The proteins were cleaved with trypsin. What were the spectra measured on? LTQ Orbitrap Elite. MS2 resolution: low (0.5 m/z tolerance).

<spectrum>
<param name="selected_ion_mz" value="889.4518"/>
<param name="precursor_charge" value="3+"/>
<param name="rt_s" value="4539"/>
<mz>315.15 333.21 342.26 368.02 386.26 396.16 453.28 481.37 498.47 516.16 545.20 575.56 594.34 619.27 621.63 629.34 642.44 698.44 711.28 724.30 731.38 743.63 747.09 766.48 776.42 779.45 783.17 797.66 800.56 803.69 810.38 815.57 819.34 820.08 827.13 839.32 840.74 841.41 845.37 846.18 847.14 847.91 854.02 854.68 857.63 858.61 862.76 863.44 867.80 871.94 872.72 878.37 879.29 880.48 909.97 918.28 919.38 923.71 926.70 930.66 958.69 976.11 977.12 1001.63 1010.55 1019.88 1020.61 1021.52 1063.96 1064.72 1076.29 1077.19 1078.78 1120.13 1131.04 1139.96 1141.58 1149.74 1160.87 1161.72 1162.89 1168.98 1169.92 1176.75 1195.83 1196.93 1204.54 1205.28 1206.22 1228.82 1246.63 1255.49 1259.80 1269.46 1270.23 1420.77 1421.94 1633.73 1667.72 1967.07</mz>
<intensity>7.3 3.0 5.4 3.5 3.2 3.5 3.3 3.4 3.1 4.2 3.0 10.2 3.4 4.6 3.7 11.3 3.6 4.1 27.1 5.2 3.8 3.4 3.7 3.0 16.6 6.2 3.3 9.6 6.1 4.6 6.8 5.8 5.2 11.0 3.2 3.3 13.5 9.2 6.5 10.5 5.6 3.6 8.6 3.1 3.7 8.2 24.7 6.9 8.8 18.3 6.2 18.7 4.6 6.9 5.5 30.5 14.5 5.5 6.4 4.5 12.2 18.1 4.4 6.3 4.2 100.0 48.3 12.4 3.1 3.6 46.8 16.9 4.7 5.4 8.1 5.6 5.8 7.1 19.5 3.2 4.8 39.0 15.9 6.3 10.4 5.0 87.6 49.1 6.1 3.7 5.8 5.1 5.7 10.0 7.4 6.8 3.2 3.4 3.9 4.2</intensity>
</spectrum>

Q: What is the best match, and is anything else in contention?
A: MQAGQISVQSSEPSSPEPGKVNIPAK
Estimated confidence: very strong

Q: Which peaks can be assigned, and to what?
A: 315.15 y3, 923.71 y9, 1149.74 y11, 1420.77 y14, 711.28 y14²⁺, 862.76 y17²⁺, 926.70 y18²⁺, 976.11 y19²⁺, 1019.88 y20²⁺, 1076.29 y21²⁺, 1168.98 y23²⁺, 1204.54 y24²⁺, 846.18 y25³⁺, 516.16 b5, 629.34 b6, 815.57 b8, 1246.63 b12, 1120.13 b22²⁺, 1176.75 b23²⁺, 1131.04 y22-H2O²⁺, 575.56 y11²⁺ or y17³⁺, 1421.94 y14 13C

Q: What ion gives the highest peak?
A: That peak, m/z 1019.88, is y20²⁺: the last 20 residues (SVQSSEPSSPEPGKVNIPAK), charge 2+.

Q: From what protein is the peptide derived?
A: Zinc finger E-box-binding homeobox 1 (ZEB1, P37275), residues 632 to 657.

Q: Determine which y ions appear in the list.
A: y3, y9, y11, y14, y17, y18, y19, y20, y21, y23, y24 and y25.